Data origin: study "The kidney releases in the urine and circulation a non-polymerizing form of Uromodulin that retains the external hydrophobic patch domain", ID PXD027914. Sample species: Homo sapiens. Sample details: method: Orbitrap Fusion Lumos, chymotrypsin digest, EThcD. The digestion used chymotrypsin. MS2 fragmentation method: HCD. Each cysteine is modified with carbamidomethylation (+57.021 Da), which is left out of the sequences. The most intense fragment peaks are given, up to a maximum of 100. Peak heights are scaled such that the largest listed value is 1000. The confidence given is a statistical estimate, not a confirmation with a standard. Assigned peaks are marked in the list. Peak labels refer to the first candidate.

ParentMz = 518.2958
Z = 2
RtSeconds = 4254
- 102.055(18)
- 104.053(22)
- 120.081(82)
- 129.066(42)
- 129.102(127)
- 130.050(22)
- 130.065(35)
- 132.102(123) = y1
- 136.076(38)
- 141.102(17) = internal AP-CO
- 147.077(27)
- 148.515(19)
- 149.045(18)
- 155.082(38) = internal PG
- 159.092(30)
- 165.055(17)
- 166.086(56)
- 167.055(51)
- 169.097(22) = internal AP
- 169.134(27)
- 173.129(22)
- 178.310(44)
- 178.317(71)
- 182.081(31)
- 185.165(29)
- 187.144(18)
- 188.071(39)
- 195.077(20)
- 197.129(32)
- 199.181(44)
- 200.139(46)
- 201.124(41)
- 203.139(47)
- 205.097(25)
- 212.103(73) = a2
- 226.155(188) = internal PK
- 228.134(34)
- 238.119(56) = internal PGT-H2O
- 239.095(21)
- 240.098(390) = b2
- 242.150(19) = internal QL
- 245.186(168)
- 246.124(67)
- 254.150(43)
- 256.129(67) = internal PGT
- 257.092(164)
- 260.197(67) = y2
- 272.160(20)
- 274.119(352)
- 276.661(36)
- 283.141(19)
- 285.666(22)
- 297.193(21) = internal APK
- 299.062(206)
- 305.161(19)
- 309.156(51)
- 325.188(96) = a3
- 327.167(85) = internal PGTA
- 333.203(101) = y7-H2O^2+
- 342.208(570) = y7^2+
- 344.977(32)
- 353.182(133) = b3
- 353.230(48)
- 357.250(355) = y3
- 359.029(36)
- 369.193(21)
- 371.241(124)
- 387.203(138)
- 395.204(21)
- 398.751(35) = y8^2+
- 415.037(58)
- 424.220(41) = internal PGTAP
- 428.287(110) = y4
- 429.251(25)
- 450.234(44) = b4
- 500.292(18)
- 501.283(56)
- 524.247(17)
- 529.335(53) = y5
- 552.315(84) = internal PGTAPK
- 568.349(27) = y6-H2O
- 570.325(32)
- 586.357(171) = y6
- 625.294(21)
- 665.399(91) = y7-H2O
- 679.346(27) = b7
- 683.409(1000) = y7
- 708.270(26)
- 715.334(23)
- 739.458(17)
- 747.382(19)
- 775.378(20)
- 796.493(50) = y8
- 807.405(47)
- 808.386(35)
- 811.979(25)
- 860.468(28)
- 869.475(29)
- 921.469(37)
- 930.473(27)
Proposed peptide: (pyro)-QQLPGTAPKL
Match probability: 99%
Theoretical neutral mass: 1034.5760 Da
Matched intensity: 55%
Bonds covered: 8 of 9
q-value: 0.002
Measured neutral mass: 1034.577 Da
Residues whose order the peaks leave open: Q1-Q2